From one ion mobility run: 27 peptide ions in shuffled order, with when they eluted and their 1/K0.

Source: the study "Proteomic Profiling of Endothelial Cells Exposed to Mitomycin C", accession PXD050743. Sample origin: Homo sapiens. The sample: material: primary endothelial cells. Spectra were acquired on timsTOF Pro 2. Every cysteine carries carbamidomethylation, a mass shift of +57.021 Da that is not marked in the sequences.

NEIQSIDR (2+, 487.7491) RT 11.6 min; 1/K0 = 0.819
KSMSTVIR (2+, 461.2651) RT 9.3 min; 1/K0 = 0.824
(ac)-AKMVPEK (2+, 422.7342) RT 21.8 min; 1/K0 = 0.758
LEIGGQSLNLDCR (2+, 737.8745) RT 36.2 min; 1/K0 = 1.027
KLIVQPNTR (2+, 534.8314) RT 12.2 min; 1/K0 = 0.918
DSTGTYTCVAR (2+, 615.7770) RT 11.4 min; 1/K0 = 0.924
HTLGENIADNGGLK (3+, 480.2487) RT 17.8 min; 1/K0 = 0.818
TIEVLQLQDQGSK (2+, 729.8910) RT 32.3 min; 1/K0 = 1.006
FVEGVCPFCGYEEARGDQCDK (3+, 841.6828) RT 32.3 min; 1/K0 = 0.967
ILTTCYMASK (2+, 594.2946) RT 20.8 min; 1/K0 = 0.891
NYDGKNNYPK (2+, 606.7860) RT 6.7 min; 1/K0 = 0.921
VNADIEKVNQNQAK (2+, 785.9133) RT 10.4 min; 1/K0 = 1.083
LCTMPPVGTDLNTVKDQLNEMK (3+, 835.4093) RT 49.0 min; 1/K0 = 0.982
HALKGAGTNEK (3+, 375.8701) RT 0.5 min; 1/K0 = 0.738
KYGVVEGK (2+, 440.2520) RT 7.5 min; 1/K0 = 0.819
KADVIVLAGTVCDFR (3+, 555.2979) RT 42.1 min; 1/K0 = 0.854
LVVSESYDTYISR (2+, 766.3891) RT 31.8 min; 1/K0 = 1.040
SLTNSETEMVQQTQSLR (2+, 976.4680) RT 29.0 min; 1/K0 = 1.132
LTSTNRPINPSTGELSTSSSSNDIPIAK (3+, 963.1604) RT 29.7 min; 1/K0 = 1.056
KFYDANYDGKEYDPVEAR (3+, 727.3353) RT 22.2 min; 1/K0 = 0.950
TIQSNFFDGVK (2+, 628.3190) RT 34.6 min; 1/K0 = 0.949
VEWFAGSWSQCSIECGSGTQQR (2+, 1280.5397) RT 45.9 min; 1/K0 = 1.284
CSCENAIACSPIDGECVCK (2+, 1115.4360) RT 25.0 min; 1/K0 = 1.195
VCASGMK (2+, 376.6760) RT 6.4 min; 1/K0 = 0.730
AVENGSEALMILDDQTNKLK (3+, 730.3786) RT 44.5 min; 1/K0 = 1.014
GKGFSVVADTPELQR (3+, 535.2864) RT 28.1 min; 1/K0 = 0.836
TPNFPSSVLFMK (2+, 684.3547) RT 51.6 min; 1/K0 = 0.978